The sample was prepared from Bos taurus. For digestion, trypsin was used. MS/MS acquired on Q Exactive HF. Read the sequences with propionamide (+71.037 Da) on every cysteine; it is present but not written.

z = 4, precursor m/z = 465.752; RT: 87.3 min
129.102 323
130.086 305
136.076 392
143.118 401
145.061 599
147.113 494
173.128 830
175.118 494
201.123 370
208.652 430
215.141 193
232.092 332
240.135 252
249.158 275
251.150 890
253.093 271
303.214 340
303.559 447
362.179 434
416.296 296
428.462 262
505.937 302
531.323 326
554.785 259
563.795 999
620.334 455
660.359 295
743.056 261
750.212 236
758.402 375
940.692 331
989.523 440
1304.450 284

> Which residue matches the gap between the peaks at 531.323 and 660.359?
Spacing 129.036 -> glutamate (E), residue mass 129.043.

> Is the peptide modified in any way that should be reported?
No modifications to list.

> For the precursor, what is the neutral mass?
1858.979 Da, obtained as 4 × (m/z − 1.00728).

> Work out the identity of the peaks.
immonium Y	136.08
b2	145.06
internal SL-CO	173.13
y1	175.12
internal SL	201.12
y3++	208.65
b3	232.09
internal LH	251.15
internal HD	253.09
y2	303.21
y3	416.30
y12+++	505.94
y4	531.32
y9-H2O++	554.79
y9++	563.80
y10++	620.33
y5	660.36
y12++	758.40
y8	989.52

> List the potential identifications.
1. SGSLLYLHDTLEDIKR (confidence 0.99)